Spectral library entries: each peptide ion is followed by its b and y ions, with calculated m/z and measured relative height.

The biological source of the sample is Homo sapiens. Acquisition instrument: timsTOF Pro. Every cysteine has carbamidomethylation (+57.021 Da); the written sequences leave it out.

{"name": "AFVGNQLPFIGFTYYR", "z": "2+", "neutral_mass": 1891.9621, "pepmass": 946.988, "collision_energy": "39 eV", "msms": [[318.18, 14, "b(3)"], [338.18, 19, "y(2)"], [489.25, 35, "b(5)"], [501.25, 56, "y(3)"], [602.29, 49, "y(4)"], [617.30, 39, "b(6)"], [730.39, 100, "b(7)"], [749.36, 40, "y(5)"], [806.38, 17, "y(6)"], [827.44, 35, "b(8)"], [919.47, 7, "y(7)"], [1066.54, 8, "y(8)"], [1087.59, 62, "b(10)"], [1144.61, 24, "b(11)"], [1163.59, 59, "y(9)"], [1276.67, 16, "y(10)"], [1404.73, 27, "y(11)"], [1518.77, 31, "y(12)"], [1575.80, 18, "y(13)"]]}

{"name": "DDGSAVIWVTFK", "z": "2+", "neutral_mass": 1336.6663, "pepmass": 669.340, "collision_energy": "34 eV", "msms": [[294.18, 64, "y(2)"], [375.11, 100, "b(4)"], [680.38, 49, "y(5)"], [793.46, 65, "y(6)"], [892.53, 27, "y(7)"], [1044.50, 68, "b(10)"]]}

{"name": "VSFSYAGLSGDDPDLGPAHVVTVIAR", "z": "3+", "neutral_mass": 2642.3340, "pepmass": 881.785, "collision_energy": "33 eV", "msms": [[334.18, 49, "b(3)"], [421.21, 29, "b(4)"], [447.78, 100, "y(8)²⁺"], [458.31, 9, "y(4)"], [531.82, 59, "y(10)²⁺"], [559.36, 66, "y(5)"], [560.34, 54, "y(11)²⁺"], [584.27, 74, "b(5)"], [616.88, 49, "y(12)²⁺"], [655.31, 35, "b(6)"], [658.42, 32, "y(6)"], [712.33, 53, "b(7)"], [722.92, 81, "y(14)²⁺"], [780.43, 73, "y(15)²⁺"], [825.41, 70, "b(8)"], [866.45, 91, "y(17)²⁺"], [909.97, 85, "y(18)²⁺"], [912.45, 44, "b(9)"], [966.51, 70, "y(19)²⁺"], [995.02, 53, "y(20)²⁺"], [1030.54, 78, "y(21)²⁺"], [1043.00, 10, "b(21)²⁺"], [1062.64, 31, "y(10)"], [1084.49, 45, "b(11)"], [1112.07, 48, "y(22)²⁺"], [1119.66, 9, "y(11)"], [1155.59, 49, "y(23)²⁺"], [1199.52, 9, "b(12)"], [1229.12, 38, "y(24)²⁺"], [1232.75, 9, "y(12)"], [1411.60, 36, "b(14)"], [1444.83, 56, "y(14)"], [1524.69, 34, "b(15)"], [1559.85, 56, "y(15)"]]}

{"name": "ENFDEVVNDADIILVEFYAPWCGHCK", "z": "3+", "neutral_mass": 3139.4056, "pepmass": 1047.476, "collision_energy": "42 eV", "msms": [[244.09, 28, "b(2)"], [391.16, 23, "b(3)"], [506.19, 100, "b(4)"], [635.23, 94, "b(5)"], [661.25, 25, "y(5)"], [734.30, 25, "b(6)"], [833.37, 73, "b(7)"], [890.42, 58, "y(14)²⁺"], [944.39, 80, "y(7)"], [1015.42, 11, "y(8)"], [1097.51, 25, "y(18)²⁺"], [1133.47, 58, "b(10)"], [1154.53, 43, "y(19)²⁺"], [1178.49, 38, "y(9)"], [1204.06, 71, "y(20)²⁺"], [1253.60, 49, "y(21)²⁺"], [1318.12, 52, "y(22)²⁺"], [1325.56, 35, "y(10)"], [1375.63, 51, "y(23)²⁺"], [1449.17, 11, "y(24)²⁺"], [1553.67, 54, "y(12)"]]}

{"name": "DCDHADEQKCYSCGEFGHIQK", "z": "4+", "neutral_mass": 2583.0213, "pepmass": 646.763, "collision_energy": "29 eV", "msms": [[458.24, 57, "y(8)²⁺"], [528.15, 83, "b(4)"], [581.77, 64, "y(10)²⁺"], [599.19, 14, "b(5)"], [663.30, 74, "y(11)²⁺"], [714.21, 48, "b(6)"], [729.40, 16, "y(6)"], [743.32, 59, "y(12)²⁺"], [915.47, 100, "y(8)"], [928.32, 68, "b(15)²⁺"], [971.32, 67, "b(8)"]]}

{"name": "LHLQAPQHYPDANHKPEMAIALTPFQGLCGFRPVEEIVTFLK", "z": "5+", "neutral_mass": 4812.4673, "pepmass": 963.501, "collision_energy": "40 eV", "msms": [[364.23, 47, "b(3)"], [463.25, 41, "b(8)²⁺"], [492.29, 17, "b(4)"], [544.79, 20, "b(9)²⁺"], [925.50, 48, "b(8)"], [997.03, 37, "y(17)²⁺"], [1070.57, 10, "y(18)²⁺"], [1119.09, 100, "y(19)²⁺"], [1169.62, 58, "y(20)²⁺"], [1182.09, 36, "b(21)²⁺"], [1226.16, 21, "y(21)²⁺"], [1300.64, 32, "b(11)"], [1330.77, 25, "y(11)"], [1353.74, 7, "y(24)²⁺"], [1532.31, 27, "y(27)²⁺"]]}

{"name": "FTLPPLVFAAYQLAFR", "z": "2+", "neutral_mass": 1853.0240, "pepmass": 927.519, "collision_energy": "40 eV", "msms": [[322.19, 74, "y(2)"], [393.22, 42, "y(3)"], [459.26, 53, "b(4)"], [556.31, 42, "b(5)"], [634.37, 31, "y(5)"], [669.40, 12, "b(6)"], [768.47, 39, "b(7)"], [797.43, 10, "y(6)"], [868.47, 100, "y(7)"], [1086.57, 12, "y(9)"], [1185.64, 23, "y(10)"], [1395.78, 24, "y(12)"], [1492.83, 55, "y(13)"]]}

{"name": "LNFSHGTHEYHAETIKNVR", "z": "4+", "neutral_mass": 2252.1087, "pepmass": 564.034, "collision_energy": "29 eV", "msms": [[228.13, 11, "b(2)"], [365.73, 100, "y(6)²⁺"], [388.23, 70, "y(3)"], [465.77, 40, "y(8)²⁺"], [512.24, 13, "b(9)²⁺"], [516.33, 40, "y(4)"], [534.30, 86, "y(9)²⁺"], [599.29, 39, "b(5)"], [615.83, 61, "y(10)²⁺"], [629.41, 11, "y(5)"], [680.35, 59, "y(11)²⁺"], [730.46, 70, "y(6)"], [799.41, 27, "y(13)²⁺"], [827.92, 71, "y(14)²⁺"], [859.50, 43, "y(7)"], [869.40, 57, "b(15)²⁺"], [896.45, 58, "y(15)²⁺"], [930.54, 24, "y(8)"], [939.96, 51, "y(16)²⁺"], [1067.60, 22, "y(9)"], [1230.66, 24, "y(10)"], [1359.70, 52, "y(11)"]]}

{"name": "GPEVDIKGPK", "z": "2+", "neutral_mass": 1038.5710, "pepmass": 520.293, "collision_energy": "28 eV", "msms": [[244.17, 47, "y(2)"], [284.12, 26, "b(3)"], [301.19, 31, "y(3)"], [383.19, 95, "b(4)"], [429.28, 50, "y(4)"], [498.22, 38, "b(5)"], [542.37, 45, "y(5)"], [611.30, 39, "b(6)"], [657.39, 100, "y(6)"], [739.40, 38, "b(7)"], [756.46, 64, "y(7)"], [885.50, 54, "y(8)"]]}

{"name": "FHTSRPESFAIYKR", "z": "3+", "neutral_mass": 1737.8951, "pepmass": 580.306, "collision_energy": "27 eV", "msms": [[285.13, 49, "b(2)"], [386.18, 52, "b(3)"], [579.36, 68, "y(4)"], [580.78, 19, "b(10)²⁺"], [650.40, 18, "y(5)"], [677.37, 68, "y(11)²⁺"], [727.89, 100, "y(12)²⁺"], [1110.59, 12, "y(9)"]]}

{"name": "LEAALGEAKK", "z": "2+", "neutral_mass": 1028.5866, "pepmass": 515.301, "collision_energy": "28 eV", "msms": [[243.13, 37, "b(2)"], [275.21, 17, "y(2)"], [314.17, 28, "b(3)"], [346.24, 30, "y(3)"], [385.21, 20, "b(4)"], [475.29, 12, "y(4)"], [498.29, 11, "b(5)"], [532.31, 56, "y(5)"], [645.39, 62, "y(6)"], [684.36, 5, "b(7)"], [716.43, 49, "y(7)"], [755.39, 8, "b(8)"], [787.47, 100, "y(8)"], [916.51, 11, "y(9)"]]}

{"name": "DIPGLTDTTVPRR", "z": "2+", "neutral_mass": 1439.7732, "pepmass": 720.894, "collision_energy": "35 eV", "msms": [[496.28, 73, "b(5)"], [527.34, 39, "y(4)"], [597.32, 82, "b(6)"], [628.39, 39, "y(5)"], [712.35, 41, "b(7)"], [729.44, 78, "y(6)"], [844.46, 100, "y(7)"], [1115.62, 55, "y(10)"], [1212.67, 57, "y(11)"]]}

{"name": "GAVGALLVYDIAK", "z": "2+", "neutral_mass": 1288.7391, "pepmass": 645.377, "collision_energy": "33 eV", "msms": [[218.15, 24, "y(2)"], [228.13, 11, "b(3)"], [331.23, 38, "y(3)"], [356.19, 38, "b(5)"], [446.26, 66, "y(4)"], [469.28, 13, "b(6)"], [582.36, 59, "b(7)"], [609.32, 100, "y(5)"], [708.39, 76, "y(6)"], [821.48, 62, "y(7)"], [934.56, 19, "y(8)"], [959.52, 6, "b(10)"], [1005.60, 22, "y(9)"], [1062.62, 37, "y(10)"], [1161.69, 26, "y(11)"]]}

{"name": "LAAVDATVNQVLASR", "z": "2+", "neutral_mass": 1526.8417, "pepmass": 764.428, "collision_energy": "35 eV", "msms": [[256.17, 89, "b(3)"], [262.15, 27, "y(2)"], [333.19, 61, "y(3)"], [355.23, 58, "b(4)"], [446.27, 40, "y(4)"], [470.26, 46, "b(5)"], [541.30, 14, "b(6)"], [545.34, 39, "y(5)"], [642.35, 80, "b(7)"], [673.40, 63, "y(6)"], [741.41, 56, "b(8)"], [787.44, 84, "y(7)"], [855.46, 15, "b(9)"], [886.51, 56, "y(8)"], [983.52, 18, "b(10)"], [987.56, 89, "y(9)"], [1058.60, 35, "y(10)"], [1082.58, 24, "b(11)"], [1173.62, 100, "y(11)"], [1195.67, 17, "b(12)"], [1272.69, 42, "y(12)"], [1343.73, 16, "y(13)"], [1353.74, 13, "b(14)"], [1414.76, 13, "y(14)"]]}